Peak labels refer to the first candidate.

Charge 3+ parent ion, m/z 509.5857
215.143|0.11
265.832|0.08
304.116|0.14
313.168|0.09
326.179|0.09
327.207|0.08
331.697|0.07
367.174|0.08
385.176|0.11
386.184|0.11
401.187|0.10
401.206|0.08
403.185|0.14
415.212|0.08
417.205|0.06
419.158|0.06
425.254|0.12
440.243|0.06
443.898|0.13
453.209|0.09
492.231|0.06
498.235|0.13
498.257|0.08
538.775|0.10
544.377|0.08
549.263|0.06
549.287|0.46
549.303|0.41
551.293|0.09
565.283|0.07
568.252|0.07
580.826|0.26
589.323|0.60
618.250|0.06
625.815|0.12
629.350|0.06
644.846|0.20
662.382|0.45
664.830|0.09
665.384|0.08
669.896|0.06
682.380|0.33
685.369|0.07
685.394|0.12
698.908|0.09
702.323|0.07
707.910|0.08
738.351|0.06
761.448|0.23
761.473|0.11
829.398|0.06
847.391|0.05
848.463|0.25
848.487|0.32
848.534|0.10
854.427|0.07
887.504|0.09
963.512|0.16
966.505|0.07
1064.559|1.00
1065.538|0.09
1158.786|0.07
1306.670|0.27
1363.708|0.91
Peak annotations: {"549.287": "y4", "662.382": "y5", "761.448": "y6", "848.463": "y7", "963.512": "y8", "1064.559": "y9", "589.323": "y10^2", "1306.670": "y11", "1363.708": "y12", "644.846": "y11-H2O^2", "847.391": "b8-H2O", "304.116": "internal TDS", "401.206": "internal GEIT", "403.185": "internal TDSV", "417.205": "internal ITDS"}
Leading candidate: YGEITDSVIMKDR [almost certain]
Modifications: none
Cleavages seen: 9 of 12
Neutral mass: 1525.735 Da

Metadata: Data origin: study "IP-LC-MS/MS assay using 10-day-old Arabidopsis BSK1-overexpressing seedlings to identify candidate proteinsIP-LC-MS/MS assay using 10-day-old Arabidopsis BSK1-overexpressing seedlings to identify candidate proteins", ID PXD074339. Species of origin: Arabidopsis thaliana. Conditions of this sample: material: seedlings; time: 10 days; extract: anti-GFP immunoprecipitation. The digesting enzyme was trypsin. Acquisition details: instrument timsTOF Pro, fragmentation CID.